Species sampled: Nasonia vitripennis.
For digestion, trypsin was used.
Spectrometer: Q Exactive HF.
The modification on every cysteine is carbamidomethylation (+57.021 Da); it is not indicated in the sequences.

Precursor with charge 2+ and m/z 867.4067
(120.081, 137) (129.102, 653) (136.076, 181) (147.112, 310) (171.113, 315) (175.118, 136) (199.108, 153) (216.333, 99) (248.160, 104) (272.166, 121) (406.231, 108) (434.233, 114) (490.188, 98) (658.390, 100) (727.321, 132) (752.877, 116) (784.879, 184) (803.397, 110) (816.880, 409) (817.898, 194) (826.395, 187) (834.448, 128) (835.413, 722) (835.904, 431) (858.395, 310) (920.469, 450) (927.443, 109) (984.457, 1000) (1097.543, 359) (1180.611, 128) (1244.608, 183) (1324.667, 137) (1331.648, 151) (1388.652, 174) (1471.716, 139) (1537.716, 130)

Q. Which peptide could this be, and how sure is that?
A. TPM(+15.99)GSFLGSLSSM(+15.99)SATK - 99%

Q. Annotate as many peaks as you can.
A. {"120.081": "immonium F", "129.102": "y1-H2O", "147.112": "y1", "171.113": "a2", "199.108": "b2", "248.160": "y2", "406.231": "y4", "490.188": "b5", "727.321": "y7", "784.879": "y16-CH4SO++", "816.880": "y16++", "858.395": "prec-H2O++", "920.469": "y10-CH4SO", "927.443": "y9", "984.457": "y10", "1097.543": "y11", "1180.611": "y12-CH4SO", "1244.608": "y12", "1324.667": "y14-CH4SO", "1331.648": "y13", "1388.652": "y14"}

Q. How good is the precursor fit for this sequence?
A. theoretical_mz=867.4079; error=-1.3 ppm.

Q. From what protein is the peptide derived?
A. acetyl-CoA C-acetyltransferase (100117970, A0A7M7Q6S2), residues 32 to 48.

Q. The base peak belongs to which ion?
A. That's y10 at m/z 984.457, in other words the last 10 residues (GSLSSMSATK), charge 1+.